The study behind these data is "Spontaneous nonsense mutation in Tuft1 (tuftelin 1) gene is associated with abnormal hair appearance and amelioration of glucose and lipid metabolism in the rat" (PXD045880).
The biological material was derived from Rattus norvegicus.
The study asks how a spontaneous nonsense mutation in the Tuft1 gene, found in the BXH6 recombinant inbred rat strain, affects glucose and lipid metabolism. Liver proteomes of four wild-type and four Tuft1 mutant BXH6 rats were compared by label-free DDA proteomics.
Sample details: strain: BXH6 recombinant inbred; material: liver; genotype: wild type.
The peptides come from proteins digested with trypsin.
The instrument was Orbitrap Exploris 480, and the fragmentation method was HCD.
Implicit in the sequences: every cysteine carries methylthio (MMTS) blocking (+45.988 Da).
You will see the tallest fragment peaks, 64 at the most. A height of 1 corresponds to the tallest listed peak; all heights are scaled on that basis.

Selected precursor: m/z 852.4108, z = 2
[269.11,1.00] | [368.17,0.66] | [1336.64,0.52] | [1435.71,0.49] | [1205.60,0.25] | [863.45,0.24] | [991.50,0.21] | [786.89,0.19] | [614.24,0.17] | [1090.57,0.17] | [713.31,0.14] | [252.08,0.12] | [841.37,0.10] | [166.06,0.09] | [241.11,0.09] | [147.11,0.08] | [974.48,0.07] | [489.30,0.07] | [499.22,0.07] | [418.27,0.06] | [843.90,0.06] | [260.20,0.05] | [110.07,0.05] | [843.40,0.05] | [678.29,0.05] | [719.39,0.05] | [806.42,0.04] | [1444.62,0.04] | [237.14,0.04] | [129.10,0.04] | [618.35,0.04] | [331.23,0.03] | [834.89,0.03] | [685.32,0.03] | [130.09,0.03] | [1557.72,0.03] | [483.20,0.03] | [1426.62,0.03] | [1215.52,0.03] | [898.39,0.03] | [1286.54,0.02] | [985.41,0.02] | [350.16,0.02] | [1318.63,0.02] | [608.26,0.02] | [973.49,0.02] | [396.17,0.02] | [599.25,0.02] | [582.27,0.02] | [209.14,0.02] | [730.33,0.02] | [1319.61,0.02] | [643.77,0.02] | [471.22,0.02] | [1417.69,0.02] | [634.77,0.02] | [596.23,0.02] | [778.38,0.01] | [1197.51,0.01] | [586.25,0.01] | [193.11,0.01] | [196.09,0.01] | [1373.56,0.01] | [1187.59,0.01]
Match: MHVMDVQGSTEASAIK (prob. 99%)
Modifications: none
Formula: C70H118N20O25S2
Monoisotopic mass: 1702.8018 Da
Explained intensity: 94%
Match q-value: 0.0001
Protein's organism: Rattus norvegicus
Order taken from the database: none
Identified fragments:
- 110.07: imm. H
- 129.10: y(1)-H2O
- 130.09: y(1)-NH3
- 147.11: y(1)
- 209.14: internal HV-CO
- 237.14: internal HV
- 241.11: a(2)
- 260.20: y(2)
- 269.11: b(2)
- 331.23: y(3)
- 350.16: b(3)-H2O
- 368.17: b(3)
- 418.27: y(4)
- 471.22: a(4)
- 483.20: internal HVMD
- 489.30: y(5)
- 499.22: b(4)
- 586.25: a(5)
- 596.23: b(5)-H2O
- 599.25: b(11)-H2O^2
- 608.26: b(11)^2
- 614.24: b(5)
- 618.35: y(6)
- 634.77: b(12)-H2O^2
- 678.29: b(13)-H2O^2
- 685.32: a(6)
- 713.31: b(6)
- 719.39: y(7)
- 778.38: y(15)-NH3^2
- 786.89: y(15)^2
- 806.42: y(8)
- 841.37: b(7)
- 843.40: precursor-H2O^2
- 843.90: precursor-NH3^2
- 863.45: y(9)
- 898.39: b(8)
- 973.49: y(10)-H2O
- 974.48: y(10)-NH3
- 985.41: b(9)
- 991.50: y(10)
- 1090.57: y(11)
- 1187.59: y(12)-H2O
- 1197.51: b(11)-H2O
- 1205.60: y(12)
- 1215.52: b(11)
- 1286.54: b(12)
- 1318.63: y(13)-H2O
- 1319.61: y(13)-NH3
- 1336.64: y(13)
- 1417.69: y(14)-H2O
- 1426.62: b(14)-H2O
- 1435.71: y(14)
- 1444.62: b(14)